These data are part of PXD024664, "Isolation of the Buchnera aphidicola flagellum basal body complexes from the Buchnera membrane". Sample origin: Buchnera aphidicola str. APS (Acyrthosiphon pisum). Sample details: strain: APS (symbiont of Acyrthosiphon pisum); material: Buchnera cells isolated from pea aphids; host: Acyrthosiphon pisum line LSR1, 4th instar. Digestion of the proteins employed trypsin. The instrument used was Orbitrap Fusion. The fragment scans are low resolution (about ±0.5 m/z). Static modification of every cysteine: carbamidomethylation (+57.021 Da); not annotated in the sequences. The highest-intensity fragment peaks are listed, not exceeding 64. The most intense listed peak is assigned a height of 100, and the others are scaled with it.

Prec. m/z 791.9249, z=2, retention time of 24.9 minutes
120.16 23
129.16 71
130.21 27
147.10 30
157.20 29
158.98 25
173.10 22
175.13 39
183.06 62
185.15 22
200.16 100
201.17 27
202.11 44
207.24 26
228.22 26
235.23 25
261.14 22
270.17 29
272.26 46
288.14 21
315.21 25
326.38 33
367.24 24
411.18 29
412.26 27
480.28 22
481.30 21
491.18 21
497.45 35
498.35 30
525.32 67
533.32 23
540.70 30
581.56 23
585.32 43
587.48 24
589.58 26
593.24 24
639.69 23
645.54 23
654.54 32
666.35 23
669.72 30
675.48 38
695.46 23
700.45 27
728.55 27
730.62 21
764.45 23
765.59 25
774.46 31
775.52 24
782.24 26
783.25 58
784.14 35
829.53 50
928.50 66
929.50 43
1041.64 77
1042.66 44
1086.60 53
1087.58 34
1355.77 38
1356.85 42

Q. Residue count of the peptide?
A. Residues: 14.

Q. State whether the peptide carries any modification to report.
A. No modification to report.

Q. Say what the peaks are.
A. y1-H2O at 129.16; y1 at 147.10; a2 at 200.16; b2 at 228.22; b3 at 315.21; b4-H2O at 411.18; y4-H2O at 480.28; y4 at 498.35; b5-NH3 at 525.32; y5 at 585.32; y6 at 700.45; precursor-H2O 2+ at 783.25; y7 at 829.53; y8 at 928.50; y8 M+1 at 929.50; y9 at 1041.64; y9 M+1 at 1042.66; y12 at 1355.77

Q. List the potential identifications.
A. QVSNIIVEDSHTLK, 98%

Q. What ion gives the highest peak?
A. The ion at m/z 200.16 is a2, corresponding to the first 2 residues (QV), charge 1+, minus CO.

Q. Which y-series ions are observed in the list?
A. y1, y4, y5, y6, y7, y8, y9 and y12.

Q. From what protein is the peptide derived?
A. Ribosome-recycling factor (frr, P57328), residues 53 to 66.

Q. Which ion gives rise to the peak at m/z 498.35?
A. Identity of m/z 498.35: y4 - the last 4 residues (HTLK), charge 1+.